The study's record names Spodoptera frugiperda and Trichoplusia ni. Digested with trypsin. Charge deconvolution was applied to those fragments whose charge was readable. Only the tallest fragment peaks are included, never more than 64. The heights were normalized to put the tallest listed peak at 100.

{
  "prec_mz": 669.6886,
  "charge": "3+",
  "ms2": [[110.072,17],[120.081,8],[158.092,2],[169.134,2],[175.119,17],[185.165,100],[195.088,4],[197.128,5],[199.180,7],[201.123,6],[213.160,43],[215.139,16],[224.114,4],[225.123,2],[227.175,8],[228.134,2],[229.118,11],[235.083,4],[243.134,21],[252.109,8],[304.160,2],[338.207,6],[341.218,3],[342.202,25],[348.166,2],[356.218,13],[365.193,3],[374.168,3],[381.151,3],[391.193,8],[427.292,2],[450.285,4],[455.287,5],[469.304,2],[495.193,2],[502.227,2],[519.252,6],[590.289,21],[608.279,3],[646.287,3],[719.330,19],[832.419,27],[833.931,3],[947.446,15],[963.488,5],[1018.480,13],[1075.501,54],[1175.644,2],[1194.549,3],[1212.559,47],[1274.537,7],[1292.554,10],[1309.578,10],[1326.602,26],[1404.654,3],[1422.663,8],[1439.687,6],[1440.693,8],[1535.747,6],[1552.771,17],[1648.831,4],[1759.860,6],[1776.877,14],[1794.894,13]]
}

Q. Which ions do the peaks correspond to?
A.
110.072	imm H
158.092	y1-NH3
175.119	y1
185.165	a2
195.088	HG internal
199.180	IL-CO internal
201.123	VE-CO internal
213.160	b2
215.139	EI-CO internal
224.114	NH-CO internal
225.123	EI-H2O internal
227.175	IL internal
228.134	LN internal
229.118	VE internal
243.134	EI internal
252.109	NH internal
304.160	y2
338.207	EIL-H2O internal
341.218	LLN internal
342.202	b3
356.218	EIL internal
365.193	LNH internal
374.168	y3-NH3
381.151	HGAD internal
391.193	y3
427.292	a4
455.287	b4
469.304	EILL internal
502.227	y4-NH3
519.252	y4
590.289	y5
719.330	y6
832.419	y7
947.446	y8
1018.480	y9
1075.501	y10
1175.644	b11
1194.549	y11-H2O
1212.559	y11
1309.578	y12-NH3
1326.602	y12
1422.663	y13-NH3
1439.687	y13
1440.693	y13 13C
1535.747	y14-NH3
1552.771	y14
1648.831	y15-NH3
1776.877	y16-H2O
1794.894	y16

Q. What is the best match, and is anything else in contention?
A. IVEILLNHGADIEAQSER
Conf.: confident
Next best: none in contention

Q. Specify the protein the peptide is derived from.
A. Ankyrin repeat domain-containing protein 17 isoform X1 (LOC118270146, A0A9R0ECA8, Spodoptera frugiperda), residues 1287 to 1304 (shared; other genes: 2).

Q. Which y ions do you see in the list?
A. y1, y2, y3, y4, y5, y6, y7, y8, y9, y10, y11, y12, y13, y14 and y16.

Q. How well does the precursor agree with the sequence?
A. theoretical_mz=669.6884; error=+0.3 ppm.

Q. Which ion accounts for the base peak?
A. m/z 185.165: a2, the first 2 residues (IV), charge 1+, minus CO.